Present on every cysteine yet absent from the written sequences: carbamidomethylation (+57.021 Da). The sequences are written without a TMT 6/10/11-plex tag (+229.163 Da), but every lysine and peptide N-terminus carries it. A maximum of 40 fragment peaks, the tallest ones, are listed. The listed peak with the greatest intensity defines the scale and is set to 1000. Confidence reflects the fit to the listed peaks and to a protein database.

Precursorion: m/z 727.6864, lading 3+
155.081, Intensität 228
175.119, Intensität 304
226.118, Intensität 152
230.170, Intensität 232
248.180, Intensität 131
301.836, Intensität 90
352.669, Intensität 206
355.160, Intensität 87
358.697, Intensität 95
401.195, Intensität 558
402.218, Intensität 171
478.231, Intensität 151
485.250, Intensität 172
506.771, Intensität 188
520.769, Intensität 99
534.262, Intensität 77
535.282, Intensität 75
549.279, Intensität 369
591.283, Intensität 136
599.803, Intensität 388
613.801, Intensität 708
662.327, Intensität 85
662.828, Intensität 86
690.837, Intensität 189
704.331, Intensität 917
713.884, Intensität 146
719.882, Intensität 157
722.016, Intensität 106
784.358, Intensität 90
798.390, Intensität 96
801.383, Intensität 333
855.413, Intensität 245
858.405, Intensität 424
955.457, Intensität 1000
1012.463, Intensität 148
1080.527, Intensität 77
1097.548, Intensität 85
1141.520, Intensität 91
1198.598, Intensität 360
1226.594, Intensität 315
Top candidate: GDRGEAGPAGEPGPP(+15.99)GSSGQR
Estimated confidence: highly likely
Lower-ranked matches: -
Calculated mass: 2180.0409 Da
Mass error: -1.6 ppm
Share of listed intensity explained: 85%
Backbone bonds with an ion: 11 of 20
Protein match: Type I collagen (A0A3G1ZIU1)
Location: 718-738
Observed mass: 2180.037 Da
Order not fixed by the main ion series: G1-D2, R3-P8, S17-Q20
Fragment ions: 155.081 internal GP, 175.119 y1, 226.118 internal AGP, 230.170 intact tag, 352.669 y7++, 355.160 internal EAGP, 401.195 y8++, 402.218 b2, 478.231 y10++, 485.250 b8++, 520.769 b9++, 534.262 y5, 549.279 b10++, 591.283 y6, 613.801 b11++, 662.327 b12++, 662.828 b12++ iso1, 690.837 b13++, 704.331 y7, 722.016 precursor-NH3+++, 784.358 y8-NH3, 798.390 b6-NH3, 801.383 y8, 855.413 b7-NH3, 858.405 y9, 955.457 y10, 1080.527 b10-NH3, 1097.548 b10, 1141.520 y12, 1198.598 a11, 1226.594 b11

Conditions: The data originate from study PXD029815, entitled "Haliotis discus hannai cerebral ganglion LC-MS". This sample is of Haliotis discus hannai origin. Sample conditions: run type: fraction series; material: cerebral ganglion; time of day: 00:00 (group D) and 12:00 (group L) mixed in TMT set. The digest was prepared with trypsin. Setup: LTQ FT, HCD.